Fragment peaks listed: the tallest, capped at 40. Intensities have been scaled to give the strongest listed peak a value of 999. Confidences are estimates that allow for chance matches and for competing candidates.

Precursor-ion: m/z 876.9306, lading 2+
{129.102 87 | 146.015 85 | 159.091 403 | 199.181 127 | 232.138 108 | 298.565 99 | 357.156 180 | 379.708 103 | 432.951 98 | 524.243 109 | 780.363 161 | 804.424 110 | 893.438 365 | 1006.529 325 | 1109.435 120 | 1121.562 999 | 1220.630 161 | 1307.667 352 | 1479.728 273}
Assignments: 232.138 -> y2 +GR, 524.243 -> y4 +YE, 780.363 -> y6 +QQ, 893.438 -> y7 +L, 1006.529 -> y8 +L, 1121.562 -> y9 +D, 1220.630 -> y10 +V, 1307.667 -> y11 +S, 1479.728 -> y13 +TA, 357.156 -> b3-H2O, 159.091 -> immonium W
Call: WSTASVDLLQQYEGR (very strong, 99%)
Modifications: none
Formula: C77H117N21O26
Precursor error: -0.7 ppm
Intensity explained: 81%
Cleavages seen: 9 of 14
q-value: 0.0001
Protein: Uncharacterized protein LOC113501329 (LOC113501329, A0A7E5WBZ6)
Protein positions: 855-869
Measured neutral mass: 1751.847 Da
Stretches of unproven order: W1-S2, T3-A4, Y12-E13, G14-R15

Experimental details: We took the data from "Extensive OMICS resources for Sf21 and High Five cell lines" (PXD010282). Species listed for the study: Spodoptera frugiperda and Trichoplusia ni. Sample conditions: strain: High Five; material: cells; extract: tryptic peptides, high pH reversed-phase prefractionated; method: MaxQuant Andromeda peak list, HCD FTMS. enzyme=trypsin. Fragments with a clear isotope pattern were recalculated as singly charged ions.